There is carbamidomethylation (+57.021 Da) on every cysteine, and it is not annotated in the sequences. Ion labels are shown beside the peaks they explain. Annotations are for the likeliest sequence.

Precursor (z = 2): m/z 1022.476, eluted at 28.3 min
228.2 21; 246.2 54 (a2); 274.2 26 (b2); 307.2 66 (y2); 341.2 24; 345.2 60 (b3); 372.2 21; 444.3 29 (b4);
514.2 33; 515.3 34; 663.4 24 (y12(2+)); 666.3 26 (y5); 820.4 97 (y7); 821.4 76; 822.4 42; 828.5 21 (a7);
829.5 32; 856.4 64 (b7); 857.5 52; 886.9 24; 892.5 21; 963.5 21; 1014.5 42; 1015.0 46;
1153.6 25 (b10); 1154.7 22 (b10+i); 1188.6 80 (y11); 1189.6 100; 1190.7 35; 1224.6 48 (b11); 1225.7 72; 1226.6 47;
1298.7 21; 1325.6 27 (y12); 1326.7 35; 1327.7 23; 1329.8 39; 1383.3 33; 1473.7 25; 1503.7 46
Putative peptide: CIAVQFHPEAAPGPFDCK (confident)
PTMs: only the fixed ones
Elemental formula: C91H134N24O26S2
Intensity explained: 41%
Bonds covered: 9 of 17
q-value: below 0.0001

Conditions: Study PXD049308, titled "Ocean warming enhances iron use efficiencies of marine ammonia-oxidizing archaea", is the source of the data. The sample derives from Nitrosopumilus maritimus SCM1. The peptides result from digestion with trypsin. Spectrometer: Orbitrap Fusion. MS2 resolution: low (0.5 m/z tolerance).